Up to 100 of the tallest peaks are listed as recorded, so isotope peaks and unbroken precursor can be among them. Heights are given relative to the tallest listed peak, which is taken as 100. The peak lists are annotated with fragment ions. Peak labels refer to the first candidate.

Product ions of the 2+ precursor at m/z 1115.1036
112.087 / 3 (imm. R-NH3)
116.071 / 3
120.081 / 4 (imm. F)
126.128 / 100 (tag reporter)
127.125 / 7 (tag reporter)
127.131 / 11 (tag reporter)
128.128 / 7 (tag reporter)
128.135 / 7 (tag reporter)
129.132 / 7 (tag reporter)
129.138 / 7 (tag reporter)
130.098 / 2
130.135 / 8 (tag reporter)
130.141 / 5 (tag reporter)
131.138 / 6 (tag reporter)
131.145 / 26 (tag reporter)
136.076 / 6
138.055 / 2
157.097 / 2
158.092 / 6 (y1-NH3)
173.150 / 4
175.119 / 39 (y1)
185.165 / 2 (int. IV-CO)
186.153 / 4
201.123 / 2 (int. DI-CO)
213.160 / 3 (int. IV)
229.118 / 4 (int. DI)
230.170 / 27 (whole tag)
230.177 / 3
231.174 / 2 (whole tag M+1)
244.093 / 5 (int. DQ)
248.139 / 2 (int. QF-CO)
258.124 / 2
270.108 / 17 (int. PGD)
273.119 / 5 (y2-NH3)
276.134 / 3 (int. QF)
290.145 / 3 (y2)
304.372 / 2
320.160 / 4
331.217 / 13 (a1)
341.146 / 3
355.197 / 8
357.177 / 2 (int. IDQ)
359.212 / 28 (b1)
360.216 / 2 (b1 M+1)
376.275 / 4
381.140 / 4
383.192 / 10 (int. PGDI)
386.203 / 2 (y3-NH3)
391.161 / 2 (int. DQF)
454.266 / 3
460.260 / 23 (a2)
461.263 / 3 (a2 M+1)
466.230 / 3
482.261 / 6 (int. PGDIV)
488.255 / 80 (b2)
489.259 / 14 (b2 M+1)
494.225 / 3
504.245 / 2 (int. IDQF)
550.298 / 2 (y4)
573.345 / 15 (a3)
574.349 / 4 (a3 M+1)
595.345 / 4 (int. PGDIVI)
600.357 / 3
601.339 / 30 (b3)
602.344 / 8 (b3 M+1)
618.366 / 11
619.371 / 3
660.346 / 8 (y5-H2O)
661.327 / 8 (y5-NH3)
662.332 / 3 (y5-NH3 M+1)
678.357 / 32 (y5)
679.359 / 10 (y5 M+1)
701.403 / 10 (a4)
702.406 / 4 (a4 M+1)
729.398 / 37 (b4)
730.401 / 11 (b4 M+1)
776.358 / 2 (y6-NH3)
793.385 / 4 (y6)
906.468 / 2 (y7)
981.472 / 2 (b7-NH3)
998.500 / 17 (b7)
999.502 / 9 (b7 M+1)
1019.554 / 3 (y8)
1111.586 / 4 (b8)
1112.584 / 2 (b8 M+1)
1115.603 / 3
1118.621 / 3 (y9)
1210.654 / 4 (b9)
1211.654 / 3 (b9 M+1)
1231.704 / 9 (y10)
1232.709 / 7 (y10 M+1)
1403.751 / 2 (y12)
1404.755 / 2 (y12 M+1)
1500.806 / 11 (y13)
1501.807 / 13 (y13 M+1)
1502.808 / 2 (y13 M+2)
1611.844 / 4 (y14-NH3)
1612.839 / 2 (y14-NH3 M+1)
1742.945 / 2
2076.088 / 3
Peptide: (tmt)-EEIQPGDIVIIDQFIDR
Posterior probability: 99%
Modifications: a TMT 6/10/11-plex tag on the N-terminus
Chemical formula: C97[13C]4H162N23[15N]O32
Monoisotopic mass: 2228.1892 Da
Explained intensity: 90%
Cleavages seen: 14 of 16
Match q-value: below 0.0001
Protein: S-methyl-5'-thioadenosine phosphorylase (MTAP, Q13126)
Organism: Homo sapiens
Measured neutral mass: 2228.193 Da

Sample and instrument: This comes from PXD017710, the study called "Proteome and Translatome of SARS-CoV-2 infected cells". This sample is of Homo sapiens origin. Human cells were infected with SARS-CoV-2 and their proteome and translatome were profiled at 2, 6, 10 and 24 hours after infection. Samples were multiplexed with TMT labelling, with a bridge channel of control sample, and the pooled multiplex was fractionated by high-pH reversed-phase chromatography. Sample conditions: run type: fraction series; material: cells; fraction: 2. The protease here was trypsin. The spectra come from Q Exactive HF, and fragmentation was by HCD.